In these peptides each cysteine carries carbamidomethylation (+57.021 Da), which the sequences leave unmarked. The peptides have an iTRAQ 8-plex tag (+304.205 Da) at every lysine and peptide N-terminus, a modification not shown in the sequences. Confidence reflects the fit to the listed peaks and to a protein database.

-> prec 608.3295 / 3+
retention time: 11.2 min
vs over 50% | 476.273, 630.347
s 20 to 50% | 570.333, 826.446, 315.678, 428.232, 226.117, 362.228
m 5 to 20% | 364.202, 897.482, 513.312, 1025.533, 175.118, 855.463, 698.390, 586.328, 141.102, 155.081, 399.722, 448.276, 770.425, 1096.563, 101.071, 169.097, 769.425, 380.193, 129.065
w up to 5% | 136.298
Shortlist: {"GNPGPAGAAGAQGPIGAR": 0.99}
Formula: C70[13C]7H127N26[15N]O24 | Share of listed intensity explained: 81% | Bonds covered: 12 of 17 | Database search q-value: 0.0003 | Source protein: Collagen type I alpha 2 (COLlA2, E2IPR2) | Position in protein: 582-599 | Organism: Ctenopharyngodon idella | Stretches of unproven order: P3-G4, P5-A6, P14-A17
Marked peaks: {"y1": 175.118, "y5": 513.312, "y6": 570.333, "y7": 698.390, "y8": 769.425, "y9": 826.446, "y10": 897.482, "y12": 1025.533, "b1": 362.228, "b2": 476.273, "b4": 630.347, "b7": 855.463, "a2": 448.276, "int AG": 129.065, "int PA-CO": 141.102, "int PG": 155.081, "int PA": 169.097, "int GPA": 226.117, "int PGPAG": 380.193, "Q immonium": 101.071}

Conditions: Proteolysis was carried out with trypsin. Run on Q Exactive.